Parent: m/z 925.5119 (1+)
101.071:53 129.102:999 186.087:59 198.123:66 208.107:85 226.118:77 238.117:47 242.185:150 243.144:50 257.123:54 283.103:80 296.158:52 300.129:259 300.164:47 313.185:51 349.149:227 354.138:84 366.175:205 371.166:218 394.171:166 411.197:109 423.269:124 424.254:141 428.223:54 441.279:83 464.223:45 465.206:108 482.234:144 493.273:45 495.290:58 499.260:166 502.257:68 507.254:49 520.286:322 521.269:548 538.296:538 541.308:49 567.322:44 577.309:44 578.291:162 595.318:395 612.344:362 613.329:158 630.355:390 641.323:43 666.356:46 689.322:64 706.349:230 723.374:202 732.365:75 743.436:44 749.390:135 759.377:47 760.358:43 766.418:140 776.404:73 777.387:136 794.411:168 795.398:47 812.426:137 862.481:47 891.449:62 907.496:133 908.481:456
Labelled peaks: y5 = 502.257, y6 = 630.355, y7 = 743.436, b3 = 296.158, b4 = 424.254, b5 = 538.296, b6 = 595.318, b7 = 723.374, b8 = 794.411, y3-H2O = 313.185, y6-NH3 = 613.329, b5-H2O = 520.286, b5-NH3 = 521.269, b6-H2O = 577.309, b6-NH3 = 578.291, b7-NH3 = 706.349, b8-H2O = 776.404, b8-NH3 = 777.387, a6 = 567.322, a8 = 766.418, parent-H2O = 907.496, parent-NH3 = 908.481, internal GQ = 186.087, internal IK = 242.185, internal KN = 243.144, internal GQA = 257.123, internal NGQ = 300.129, internal KNG = 300.164, internal NGQA = 371.166, internal KNGQ = 428.223, immonium Q = 101.071
ID: (pyro)-QAIKNGQAL (confidence 0.99)
Formula: C40H68N12O13; Calculated monoisotopic mass: 924.5029 Da; Share of listed intensity explained: 57%; Backbone bonds with an ion: 7 of 8; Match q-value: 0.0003; From protein: Microtubule-actin cross-linking factor 1, isoforms 6/7 (MACF1, O94854); Residues: 1639-1647; Observed mass: 924.505 Da; Order taken from the database: Q1-A2

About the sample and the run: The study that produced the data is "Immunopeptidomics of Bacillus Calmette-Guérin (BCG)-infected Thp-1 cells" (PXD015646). Recorded for this sample: organism: Homo sapiens infected with Mycobacterium bovis BCG; strain: THP-1; material: macrophage-like cells (PMA-differentiated); treatment: infection with BCG-GFP; extract: HLA class I-bound peptides (W6/32 immunoprecipitation); fraction: pooled odd HPLC fractions. The peptides under study were measured in the absence of a protease digestion step. Run on Orbitrap Fusion Lumos.